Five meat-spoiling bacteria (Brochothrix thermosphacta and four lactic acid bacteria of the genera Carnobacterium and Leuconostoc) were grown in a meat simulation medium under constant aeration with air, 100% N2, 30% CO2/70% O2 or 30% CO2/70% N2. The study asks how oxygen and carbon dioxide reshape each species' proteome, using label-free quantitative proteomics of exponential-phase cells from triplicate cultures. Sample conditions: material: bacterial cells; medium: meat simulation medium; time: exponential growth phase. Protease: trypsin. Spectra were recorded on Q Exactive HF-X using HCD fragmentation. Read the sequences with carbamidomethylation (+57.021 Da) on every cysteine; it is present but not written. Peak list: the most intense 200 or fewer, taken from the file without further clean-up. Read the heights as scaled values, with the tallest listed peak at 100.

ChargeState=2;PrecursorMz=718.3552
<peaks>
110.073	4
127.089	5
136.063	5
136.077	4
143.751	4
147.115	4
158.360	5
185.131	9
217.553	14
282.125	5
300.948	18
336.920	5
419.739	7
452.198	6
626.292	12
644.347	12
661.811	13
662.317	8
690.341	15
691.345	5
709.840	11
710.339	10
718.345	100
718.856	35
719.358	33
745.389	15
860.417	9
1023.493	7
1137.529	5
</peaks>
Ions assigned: 136.077 immonium Y; 147.115 y1; 185.131 b2; 626.292 y10²⁺; 644.347 y5; 661.811 y11²⁺; 662.317 y11²⁺ isotope; 709.840 parent-NH3²⁺; 710.339 parent-NH3²⁺ isotope; 745.389 y6; 860.417 y7; 1023.493 y8; 1137.529 y9
Likeliest peptide: IANNYDTPDREK (0.99)
Molecular formula: C60H94N18O23; Calculated monoisotopic mass: 1434.6739 Da; Backbone bonds with an ion: 8 of 11; Precursor neutral mass: 1434.696 Da; Stretches of unproven order: P8-E11